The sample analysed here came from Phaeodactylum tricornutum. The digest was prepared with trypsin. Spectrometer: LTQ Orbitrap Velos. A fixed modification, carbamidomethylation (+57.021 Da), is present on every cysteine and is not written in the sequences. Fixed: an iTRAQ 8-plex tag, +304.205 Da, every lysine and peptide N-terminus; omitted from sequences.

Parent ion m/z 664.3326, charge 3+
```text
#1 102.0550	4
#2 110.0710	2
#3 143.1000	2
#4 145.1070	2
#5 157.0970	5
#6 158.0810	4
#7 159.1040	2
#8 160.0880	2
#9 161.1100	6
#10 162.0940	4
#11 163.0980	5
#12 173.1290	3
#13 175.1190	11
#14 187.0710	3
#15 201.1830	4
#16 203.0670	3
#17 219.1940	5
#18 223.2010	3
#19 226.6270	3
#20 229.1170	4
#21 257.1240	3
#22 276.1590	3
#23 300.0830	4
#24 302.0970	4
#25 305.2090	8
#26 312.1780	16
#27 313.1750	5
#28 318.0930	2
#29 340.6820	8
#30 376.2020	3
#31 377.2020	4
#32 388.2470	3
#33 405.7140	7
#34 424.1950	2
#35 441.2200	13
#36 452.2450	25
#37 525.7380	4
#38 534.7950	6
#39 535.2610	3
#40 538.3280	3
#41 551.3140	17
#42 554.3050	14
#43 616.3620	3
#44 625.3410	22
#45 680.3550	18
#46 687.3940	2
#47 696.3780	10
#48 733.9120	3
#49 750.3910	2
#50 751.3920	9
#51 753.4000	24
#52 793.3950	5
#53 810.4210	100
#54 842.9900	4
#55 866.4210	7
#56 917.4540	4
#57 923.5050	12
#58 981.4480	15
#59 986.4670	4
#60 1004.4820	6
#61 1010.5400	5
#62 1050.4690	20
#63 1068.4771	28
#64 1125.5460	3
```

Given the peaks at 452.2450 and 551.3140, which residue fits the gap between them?
Gap 99.0690: valine (V), residue mass 99.0684.

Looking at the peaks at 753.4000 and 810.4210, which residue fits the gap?
The separation is 57.0210, consistent with glycine (G) at residue mass 57.0215.

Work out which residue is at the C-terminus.
R (arginine).

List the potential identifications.
- M[Oxidation]VEADDSLGGAAIQ[Deamidated]HR 0.99

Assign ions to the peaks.
175.1190 = y1, 312.1780 = y2, 441.2200 = y3, 554.3050 = y4, 625.3410 = y5, 313.1750 = y5^2+, 696.3780 = y6, 753.4000 = y7, 377.2020 = y7^2+, 810.4210 = y8, 405.7140 = y8^2+, 923.5050 = y9, 1010.5400 = y10, 452.2450 = b1, 551.3140 = b2, 680.3550 = b3, 751.3920 = b4, 866.4210 = b5, 981.4480 = b6, 1068.4771 = b7, 424.1950 = y3-17, 793.3950 = y8-17, 616.3620 = b3-64, 687.3940 = b4-64, 917.4540 = b6-64, 1004.4820 = b7-64, 1050.4690 = b7-18, 187.0710 = int AD, 203.0670 = int DS, 229.1170 = int VE, 257.1240 = int GGAA, 300.0830 = int DDS-18, 302.0970 = int ADD, 318.0930 = int DDS, 102.0550 = imm(E), 110.0710 = imm(H)